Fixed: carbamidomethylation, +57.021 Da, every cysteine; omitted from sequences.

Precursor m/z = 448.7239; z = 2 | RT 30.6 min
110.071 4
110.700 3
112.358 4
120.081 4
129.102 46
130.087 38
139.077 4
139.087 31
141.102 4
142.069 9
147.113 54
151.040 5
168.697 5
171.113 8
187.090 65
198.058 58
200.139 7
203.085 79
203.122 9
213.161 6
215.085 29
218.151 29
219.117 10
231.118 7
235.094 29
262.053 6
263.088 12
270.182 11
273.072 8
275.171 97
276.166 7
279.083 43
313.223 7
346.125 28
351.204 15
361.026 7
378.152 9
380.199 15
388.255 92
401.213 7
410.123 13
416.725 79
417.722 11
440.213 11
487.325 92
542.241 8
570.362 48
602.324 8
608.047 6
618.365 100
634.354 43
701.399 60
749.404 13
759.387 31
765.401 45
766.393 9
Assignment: M(ox)MMVLGAK
Probability correct: 55%
Runners-up: MM(ox)MVLGAK 35%; MMM(ox)VLGAK 10%
The site of the modification is ambiguous.
Protein: Chromodomain-helicase-DNA-binding protein 4 (CHD4, Q14839); Species: Homo sapiens; Neutral mass: 895.433 Da
Ion assignments (best match): 129.102 y1-H2O; 130.087 y1-NH3; 147.113 y1; 200.139 y2-H2O; 215.085 b2-CH4SO; 218.151 y2; 270.182 internal VLG; 275.171 y3; 279.083 b2; 346.125 b3-CH4SO; 388.255 y4; 410.123 b3; 416.725 precursor-CH4SO^2+; 440.213 precursor-NH3^2+; 487.325 y5; 618.365 y6; 749.404 y7

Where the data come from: The sample derives from Homo sapiens. Proteins were proteolysed with trypsin. The data were collected using HCD fragmentation.